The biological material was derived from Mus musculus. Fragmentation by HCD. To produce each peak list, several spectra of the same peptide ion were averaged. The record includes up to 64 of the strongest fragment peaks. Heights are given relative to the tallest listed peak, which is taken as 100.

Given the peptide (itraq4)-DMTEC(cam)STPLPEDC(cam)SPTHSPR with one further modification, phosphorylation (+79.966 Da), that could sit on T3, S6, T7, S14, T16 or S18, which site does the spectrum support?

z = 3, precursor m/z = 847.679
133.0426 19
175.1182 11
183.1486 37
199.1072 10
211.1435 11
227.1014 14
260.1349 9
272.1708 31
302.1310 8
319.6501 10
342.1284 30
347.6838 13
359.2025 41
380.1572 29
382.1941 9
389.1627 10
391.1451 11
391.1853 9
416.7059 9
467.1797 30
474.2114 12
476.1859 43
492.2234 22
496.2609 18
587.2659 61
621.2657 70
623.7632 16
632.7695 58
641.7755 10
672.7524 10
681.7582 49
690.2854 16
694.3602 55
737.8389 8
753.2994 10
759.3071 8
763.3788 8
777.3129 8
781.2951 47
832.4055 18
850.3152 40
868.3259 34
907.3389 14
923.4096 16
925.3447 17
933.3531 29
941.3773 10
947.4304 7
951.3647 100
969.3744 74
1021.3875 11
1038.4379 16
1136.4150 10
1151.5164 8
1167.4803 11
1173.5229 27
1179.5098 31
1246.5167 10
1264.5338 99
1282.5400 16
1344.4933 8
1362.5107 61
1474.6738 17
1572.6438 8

The observation of y6^2 at 347.6838 and y6 at 694.3602 is consistent with S14 and inconsistent with T16. Putting the modification on S14 matches y3 at 359.2025, y4 at 496.2609 and y6 at 694.3602; putting it on S18 does not. Take y11^2 at 681.7582, b7 at 969.3744 and y11 at 1362.5107: this evidence fits S14 and not T7. The modification is on S14: (itraq4)-DMTEC(cam)STPLPEDC(cam)S(ph)PTHSPR.

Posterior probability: 99%
Annotated peaks: 175.1182 is y1 +R, 272.1708 is y2 +P, 359.2025 is y3 +S, 496.2609 is y4 +H, 694.3602 is y6 +PT, 347.6838 is y6^2, 1021.3875 is y8 +C(cam)S(ph), 1136.4150 is y9 +D, 1362.5107 is y11 +PE, 681.7582 is y11^2, 1572.6438 is y13 +PL, 260.1349 is b1 +(itraq4)-D, 492.2234 is b3 +MT, 621.2657 is b4 +E, 781.2951 is b5 +C(cam), 868.3259 is b6 +S, 969.3744 is b7 +T, 1179.5098 is b9 +PL, 763.3788 is y7-H3PO4, 382.1941 is y7-H3PO4^2, 923.4096 is y8-H3PO4, 1038.4379 is y9-H3PO4, 1167.4803 is y10-H3PO4, 1264.5338 is y11-H3PO4, 1344.4933 is y11-H2O, 632.7695 is y11-H3PO4^2, 672.7524 is y11-H2O^2, 1474.6738 is y13-H3PO4, 737.8389 is y13-H3PO4^2, 474.2114 is b3-H2O, 850.3152 is b6-H2O, 951.3647 is b7-H2O, 753.2994 is a5, 941.3773 is a7, 1151.5164 is a9, 183.1486 is int PL-CO, 199.1072 is int TP, 211.1435 is int PL, 227.1014 is int PE, 342.1284 is int PED, 133.0426 is imm. C(cam)